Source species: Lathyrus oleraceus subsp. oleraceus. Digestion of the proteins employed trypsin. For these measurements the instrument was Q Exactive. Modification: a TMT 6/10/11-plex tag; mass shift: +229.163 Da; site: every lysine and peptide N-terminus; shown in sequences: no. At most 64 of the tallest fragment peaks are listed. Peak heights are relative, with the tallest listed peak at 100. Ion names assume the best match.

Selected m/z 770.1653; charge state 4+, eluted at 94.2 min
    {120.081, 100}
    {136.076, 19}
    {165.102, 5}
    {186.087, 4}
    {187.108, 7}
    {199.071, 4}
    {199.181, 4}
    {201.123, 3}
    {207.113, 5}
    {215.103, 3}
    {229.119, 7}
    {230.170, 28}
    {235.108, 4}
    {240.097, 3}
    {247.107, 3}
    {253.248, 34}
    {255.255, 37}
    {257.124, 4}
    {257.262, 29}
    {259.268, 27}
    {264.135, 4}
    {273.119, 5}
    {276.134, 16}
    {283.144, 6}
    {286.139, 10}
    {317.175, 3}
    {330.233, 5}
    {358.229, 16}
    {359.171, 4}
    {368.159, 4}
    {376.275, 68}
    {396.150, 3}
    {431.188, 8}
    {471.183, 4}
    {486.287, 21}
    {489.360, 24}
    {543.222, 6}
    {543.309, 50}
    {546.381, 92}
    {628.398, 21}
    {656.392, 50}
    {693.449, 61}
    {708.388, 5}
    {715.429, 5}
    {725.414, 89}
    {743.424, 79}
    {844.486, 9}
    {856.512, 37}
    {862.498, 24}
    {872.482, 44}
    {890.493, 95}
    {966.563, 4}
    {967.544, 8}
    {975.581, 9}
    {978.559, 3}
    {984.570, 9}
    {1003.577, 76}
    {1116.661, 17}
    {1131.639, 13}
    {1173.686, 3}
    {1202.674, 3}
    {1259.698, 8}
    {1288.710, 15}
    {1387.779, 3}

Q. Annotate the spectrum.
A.
376.28 y1 +K
489.36 y2 +L
546.38 y3 +G
693.45 y4 +F
856.51 y5 +Y
984.57 y6 +Q
1131.64 y7 +F
1202.67 y8 +A
1259.70 y9 +G
358.23 b1 +Q
486.29 b2 +Q
543.31 b3 +G
656.39 b4 +I
743.42 b5 +S
890.49 b6 +F
1003.58 b7 +L
1116.66 b8 +I
1173.69 b9 +G
1288.71 b10 +D
1387.78 b11 +V
967.54 y6-NH3
725.41 b5-H2O
872.48 b6-H2O
330.23 a1
628.40 a4
715.43 a5
862.50 a6
975.58 a7
186.09 QG internal
187.11 DV-CO internal
201.12 IS internal
207.11 SF-CO internal
215.10 DV internal
229.12 VE internal
235.11 SF internal
257.12 QGA internal
273.12 SQG internal
276.13 FQ internal
286.14 IGD internal
368.16 YFG internal
120.08 immonium F
136.08 immonium Y
230.17 intact tag

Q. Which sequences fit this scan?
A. QQGISFLIGDVESSQGAFQYFGLK
Confidence: 99%